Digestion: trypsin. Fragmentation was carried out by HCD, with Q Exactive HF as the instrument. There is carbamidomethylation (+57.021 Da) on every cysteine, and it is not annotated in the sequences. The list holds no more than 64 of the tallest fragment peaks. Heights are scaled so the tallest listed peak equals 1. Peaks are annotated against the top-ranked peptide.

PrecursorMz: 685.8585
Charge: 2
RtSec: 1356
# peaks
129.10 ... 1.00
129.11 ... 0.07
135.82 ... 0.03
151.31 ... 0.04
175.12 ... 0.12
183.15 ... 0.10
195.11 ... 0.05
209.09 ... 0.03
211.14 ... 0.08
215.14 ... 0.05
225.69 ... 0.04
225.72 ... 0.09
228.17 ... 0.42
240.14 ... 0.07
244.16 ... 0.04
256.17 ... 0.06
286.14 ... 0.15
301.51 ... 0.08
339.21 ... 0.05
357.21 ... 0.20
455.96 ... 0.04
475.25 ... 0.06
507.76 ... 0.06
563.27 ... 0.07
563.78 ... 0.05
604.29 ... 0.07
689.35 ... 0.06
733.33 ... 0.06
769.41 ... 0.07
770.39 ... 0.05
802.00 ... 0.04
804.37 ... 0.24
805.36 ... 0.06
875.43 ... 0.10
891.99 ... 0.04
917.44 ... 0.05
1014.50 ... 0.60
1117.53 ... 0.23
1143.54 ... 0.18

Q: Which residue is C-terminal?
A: R, that is, arginine.

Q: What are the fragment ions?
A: {"175.12": "y1 +R", "475.25": "y3 +YH", "604.29": "y4 +E", "733.33": "y5 +E", "804.37": "y6 +A", "917.44": "y7 +I", "1014.50": "y8 +P", "507.76": "y8²⁺", "1143.54": "y9 +E", "228.17": "b2 +VK", "357.21": "b3 +E", "563.27": "y9-H2O²⁺", "211.14": "b2-NH3", "339.21": "b3-H2O", "129.11": "imm R"}

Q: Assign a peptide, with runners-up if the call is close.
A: VKEPIAEEYHR, probability 0.99

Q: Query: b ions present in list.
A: b2 and b3.

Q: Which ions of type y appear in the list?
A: y1, y3, y4, y5, y6, y7, y8 and y9.

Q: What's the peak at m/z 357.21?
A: The ion at m/z 357.21 is b3, corresponding to the first 3 residues (VKE), charge 1+.